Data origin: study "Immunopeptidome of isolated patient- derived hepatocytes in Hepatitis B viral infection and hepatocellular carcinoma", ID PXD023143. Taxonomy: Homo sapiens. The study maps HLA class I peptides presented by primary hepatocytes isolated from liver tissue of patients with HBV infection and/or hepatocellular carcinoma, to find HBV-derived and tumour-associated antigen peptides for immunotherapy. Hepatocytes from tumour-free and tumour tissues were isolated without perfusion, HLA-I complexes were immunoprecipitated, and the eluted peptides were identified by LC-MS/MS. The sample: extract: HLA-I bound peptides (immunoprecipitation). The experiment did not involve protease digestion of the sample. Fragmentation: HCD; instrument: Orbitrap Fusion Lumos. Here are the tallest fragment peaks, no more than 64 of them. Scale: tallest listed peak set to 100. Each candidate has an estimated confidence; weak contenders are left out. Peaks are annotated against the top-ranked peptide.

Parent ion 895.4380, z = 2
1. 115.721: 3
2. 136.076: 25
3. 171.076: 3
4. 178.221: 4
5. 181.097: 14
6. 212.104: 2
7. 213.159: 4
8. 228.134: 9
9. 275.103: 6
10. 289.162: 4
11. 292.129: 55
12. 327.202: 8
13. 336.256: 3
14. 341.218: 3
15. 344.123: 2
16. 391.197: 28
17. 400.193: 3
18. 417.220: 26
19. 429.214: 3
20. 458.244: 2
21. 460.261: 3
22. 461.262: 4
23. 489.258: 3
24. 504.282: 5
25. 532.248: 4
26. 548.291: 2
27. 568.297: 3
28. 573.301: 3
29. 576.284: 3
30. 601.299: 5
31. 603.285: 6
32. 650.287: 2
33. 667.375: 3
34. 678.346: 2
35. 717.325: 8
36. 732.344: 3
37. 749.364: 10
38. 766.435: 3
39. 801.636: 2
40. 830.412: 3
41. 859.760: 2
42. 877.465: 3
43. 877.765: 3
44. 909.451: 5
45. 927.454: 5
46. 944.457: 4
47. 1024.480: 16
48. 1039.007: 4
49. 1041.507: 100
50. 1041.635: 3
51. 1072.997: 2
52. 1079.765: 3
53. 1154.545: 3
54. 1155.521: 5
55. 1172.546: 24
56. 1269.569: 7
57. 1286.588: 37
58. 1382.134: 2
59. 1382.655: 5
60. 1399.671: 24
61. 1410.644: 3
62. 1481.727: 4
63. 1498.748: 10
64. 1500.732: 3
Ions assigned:
y2 289.162
y3 417.220
y4 532.248
y5 603.285
y6 717.325
y7 830.412
y8 944.457
y9 1041.507
y10 1172.546
y11 1286.588
y12 1399.671
y13 1498.748
b2 292.129
b3 391.197
b4 504.282
b6 749.364
y3-NH3 400.193
y9-NH3 1024.480
y10-H2O 1154.545
y10-NH3 1155.521
y11-NH3 1269.569
y12-NH3 1382.655
y13-NH3 1481.727
b2-NH3 275.103
b5-NH3 601.299
b6-NH3 732.344
int. PN 212.104
int. VL 213.159
int. QV 228.134
int. VLN 327.202
int. QVL 341.218
int. VLNM 458.244
imm. Y 136.076
Candidate: YQVLNMPNLNADQRN [99%]
Modifications: none | Elemental formula: C75H120N24O25S | Precursor error: +2.1 ppm | Backbone bonds with an ion: 12 of 14 | Protein: Immunoglobulin G-binding protein A (spa, P38507) | Residues: 48-62 | Species: Staphylococcus aureus | Neutral mass: 1788.861 Da | Order not fixed by the main ion series: Y1-Q2, R14-N15